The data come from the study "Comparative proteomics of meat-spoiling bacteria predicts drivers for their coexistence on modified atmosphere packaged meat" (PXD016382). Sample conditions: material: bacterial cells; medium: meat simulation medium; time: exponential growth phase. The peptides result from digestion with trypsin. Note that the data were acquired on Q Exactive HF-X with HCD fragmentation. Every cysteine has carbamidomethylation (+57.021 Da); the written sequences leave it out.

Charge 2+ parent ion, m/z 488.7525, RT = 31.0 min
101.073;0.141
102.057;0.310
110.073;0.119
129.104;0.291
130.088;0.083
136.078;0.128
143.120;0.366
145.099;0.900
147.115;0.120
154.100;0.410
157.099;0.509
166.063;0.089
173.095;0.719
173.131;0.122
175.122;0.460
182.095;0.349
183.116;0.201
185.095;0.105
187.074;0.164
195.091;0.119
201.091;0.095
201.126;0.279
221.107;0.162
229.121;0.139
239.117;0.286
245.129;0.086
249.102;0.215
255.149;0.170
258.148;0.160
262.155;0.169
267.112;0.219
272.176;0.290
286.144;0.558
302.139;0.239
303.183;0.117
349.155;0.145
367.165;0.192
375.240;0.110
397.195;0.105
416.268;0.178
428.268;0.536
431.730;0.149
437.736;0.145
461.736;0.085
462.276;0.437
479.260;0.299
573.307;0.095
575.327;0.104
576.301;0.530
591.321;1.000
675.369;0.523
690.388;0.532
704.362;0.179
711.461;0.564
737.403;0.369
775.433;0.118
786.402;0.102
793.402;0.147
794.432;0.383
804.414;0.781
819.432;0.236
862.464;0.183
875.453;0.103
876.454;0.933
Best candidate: TAEVCLQR - strong
Modified residues: only the fixed ones; Molecular formula: C39H69N13O14S; Calculated monoisotopic mass: 975.4808 Da; Mass error: +9.9 ppm; Intensity explained: 28%; Cleavages seen: 7 of 7; Residues the ladder does not order: none
Interpreted peaks:
m/z 101.07: immonium Q
m/z 102.06: immonium E
m/z 145.10: a2
m/z 173.10: b2
m/z 175.12: y1
m/z 302.14: b3
m/z 303.18: y2
m/z 416.27: y3
m/z 576.30: y4
m/z 675.37: y5
m/z 786.40: y6-H2O
m/z 804.41: y6
m/z 875.45: y7
Likely also present: VGEVESISR/2 at m/z 488.27, with b2 157.10, y2 262.16, b3 286.14, y3 375.24, y4 462.28, y5 591.32, y6 690.39, y7 819.43, y8 876.45